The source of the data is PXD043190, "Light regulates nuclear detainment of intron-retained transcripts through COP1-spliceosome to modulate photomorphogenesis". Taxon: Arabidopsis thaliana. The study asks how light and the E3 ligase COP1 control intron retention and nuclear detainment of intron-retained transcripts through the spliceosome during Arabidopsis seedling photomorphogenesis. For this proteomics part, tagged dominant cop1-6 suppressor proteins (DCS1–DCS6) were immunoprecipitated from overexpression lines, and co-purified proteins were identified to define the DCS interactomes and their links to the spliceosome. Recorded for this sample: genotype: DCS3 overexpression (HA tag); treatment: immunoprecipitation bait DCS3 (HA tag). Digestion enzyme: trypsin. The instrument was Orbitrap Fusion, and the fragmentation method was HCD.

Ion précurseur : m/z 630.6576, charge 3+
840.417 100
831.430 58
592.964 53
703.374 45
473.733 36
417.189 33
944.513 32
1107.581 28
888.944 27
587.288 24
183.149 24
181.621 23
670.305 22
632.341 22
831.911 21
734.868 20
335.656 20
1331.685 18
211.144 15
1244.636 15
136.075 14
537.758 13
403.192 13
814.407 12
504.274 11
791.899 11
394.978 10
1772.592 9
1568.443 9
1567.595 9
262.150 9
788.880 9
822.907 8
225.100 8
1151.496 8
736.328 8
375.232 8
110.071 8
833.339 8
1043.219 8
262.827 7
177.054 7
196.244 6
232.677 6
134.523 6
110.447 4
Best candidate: IPPNHSHYLQAQELSR
Reliability: almost certain, 99%
Modifications: none; Elemental formula: C83H128N26O25; Monoisotopic mass: 1888.9544 Da; Intensity explained: 71%; Bond coverage: 14 of 15; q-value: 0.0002; Order taken from the database: S15-R16
Identified fragments: 110.071 imm H; 136.075 imm Y; 183.149 a2; 211.144 b2; 225.100 int. HS; 262.150 y2; 375.232 y3; 473.733 b8²⁺; 504.274 y4; 592.964 y15³⁺; 632.341 y5; 670.305 int. PPNHSH; 703.374 y6; 734.868 y12²⁺; 791.899 y13²⁺; 814.407 y7-NH3; 831.430 y7; 831.911 y14-NH3²⁺; 840.417 y14²⁺; 888.944 y15²⁺; 944.513 y8; 1107.581 y9; 1244.636 y10; 1331.685 y11